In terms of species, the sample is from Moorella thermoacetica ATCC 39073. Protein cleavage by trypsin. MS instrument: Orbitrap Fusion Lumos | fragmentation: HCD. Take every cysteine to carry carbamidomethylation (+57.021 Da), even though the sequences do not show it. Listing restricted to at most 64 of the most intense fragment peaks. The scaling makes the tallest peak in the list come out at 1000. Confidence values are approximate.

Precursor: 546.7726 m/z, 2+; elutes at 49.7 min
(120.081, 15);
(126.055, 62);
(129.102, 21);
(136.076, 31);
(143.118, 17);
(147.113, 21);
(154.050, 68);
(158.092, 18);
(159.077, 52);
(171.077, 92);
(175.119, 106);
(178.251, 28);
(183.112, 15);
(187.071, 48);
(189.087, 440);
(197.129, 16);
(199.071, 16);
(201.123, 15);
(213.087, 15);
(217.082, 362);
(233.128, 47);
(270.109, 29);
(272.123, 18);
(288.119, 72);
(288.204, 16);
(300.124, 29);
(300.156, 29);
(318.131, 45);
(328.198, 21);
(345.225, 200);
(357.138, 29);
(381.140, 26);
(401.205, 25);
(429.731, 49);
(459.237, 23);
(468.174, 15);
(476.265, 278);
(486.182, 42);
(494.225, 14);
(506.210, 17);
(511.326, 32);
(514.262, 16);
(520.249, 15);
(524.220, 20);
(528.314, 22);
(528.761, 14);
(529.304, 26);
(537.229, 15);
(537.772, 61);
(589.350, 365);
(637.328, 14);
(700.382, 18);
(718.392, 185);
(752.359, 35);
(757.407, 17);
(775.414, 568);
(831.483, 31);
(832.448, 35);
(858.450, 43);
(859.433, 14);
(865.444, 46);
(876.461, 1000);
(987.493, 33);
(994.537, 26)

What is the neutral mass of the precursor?
First m/z − 1.00728, then × 2: 1091.531 Da.

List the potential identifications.
SETGELMGLR, probability 99%

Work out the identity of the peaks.
175.119 [y1], 288.204 [y2], 345.225 [y3], 476.265 [y4], 589.350 [y5], 718.392 [y6], 775.414 [y7], 876.461 [y8], 217.082 [b2], 318.131 [b3], 158.092 [y1-NH3], 328.198 [y3-NH3], 459.237 [y4-NH3], 700.382 [y6-H2O], 757.407 [y7-H2O], 858.450 [y8-H2O], 859.433 [y8-NH3], 429.731 [y8-H2O++], 987.493 [y9-H2O], 199.071 [b2-H2O], 357.138 [b4-H2O], 486.182 [b5-H2O], 189.087 [a2], 537.772 [parent-H2O++], 159.077 [internal TG], 187.071 [internal GE], 270.109 [internal ETG-H2O], 288.119 [internal ETG], 300.156 [internal GEL], 401.205 [internal TGEL]

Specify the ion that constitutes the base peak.
The ion y8 accounts for m/z 876.461: the last 8 residues (TGELMGLR), charge 1+.

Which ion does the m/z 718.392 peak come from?
The signal at m/z 718.392 corresponds to y6, namely the last 6 residues (ELMGLR), charge 1+.